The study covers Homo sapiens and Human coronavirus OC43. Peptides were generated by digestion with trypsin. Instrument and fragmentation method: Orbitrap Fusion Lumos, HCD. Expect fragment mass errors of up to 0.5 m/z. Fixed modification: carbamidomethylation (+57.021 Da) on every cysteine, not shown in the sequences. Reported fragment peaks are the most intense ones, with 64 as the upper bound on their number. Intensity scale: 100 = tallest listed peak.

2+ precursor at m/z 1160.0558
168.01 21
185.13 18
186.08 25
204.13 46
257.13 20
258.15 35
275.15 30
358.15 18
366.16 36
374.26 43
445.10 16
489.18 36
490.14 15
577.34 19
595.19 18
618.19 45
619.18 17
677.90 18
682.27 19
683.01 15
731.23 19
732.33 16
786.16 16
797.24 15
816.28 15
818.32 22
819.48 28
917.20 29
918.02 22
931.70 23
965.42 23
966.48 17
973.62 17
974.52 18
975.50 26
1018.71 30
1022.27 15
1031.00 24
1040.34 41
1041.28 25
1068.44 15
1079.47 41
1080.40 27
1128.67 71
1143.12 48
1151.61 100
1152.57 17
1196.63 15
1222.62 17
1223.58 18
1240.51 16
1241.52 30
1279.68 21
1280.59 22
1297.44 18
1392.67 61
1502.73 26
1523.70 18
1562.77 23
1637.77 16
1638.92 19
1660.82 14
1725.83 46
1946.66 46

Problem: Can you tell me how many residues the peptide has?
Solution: Residues: 22.

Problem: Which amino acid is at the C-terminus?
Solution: Lysine (K).

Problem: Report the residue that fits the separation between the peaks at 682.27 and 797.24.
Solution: Subtraction gives 114.97, which matches the residue mass of aspartate (D) (115.03).

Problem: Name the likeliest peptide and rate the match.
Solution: ALVSSHSDNESLGGFSIEDVQK
Match confidence: 0.99
Competing matches: none found

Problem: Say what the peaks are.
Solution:
  275.15 y2
  374.26 y3
  489.18 y4
  618.19 y5
  731.23 y6
  818.32 y7
  965.42 y8
  1079.47 y10
  1279.68 y12
  1637.77 y15
  819.48 y15++
  931.70 y17++
  1018.71 y19++
  1068.44 y20++
  185.13 b2
  595.19 b6
  682.27 b7
  797.24 b8
  1040.34 b10
  1240.51 b12
  1297.44 b13
  677.90 b14++
  973.62 b19++
  257.13 y2-H2O
  168.01 b2-NH3
  577.34 b6-H2O
  1223.58 b12-NH3
  1280.59 b13-NH3
  1022.27 b10-H2O or y9
  490.14 y4 13C
  619.18 y5 13C
  966.48 y8 13C
  1041.28 b10 13C
  1080.40 y10 13C
  1638.92 y15 13C

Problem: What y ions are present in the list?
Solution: y2, y3, y4, y5, y6, y7, y8, y10, y12, y15, y17, y19 and y20.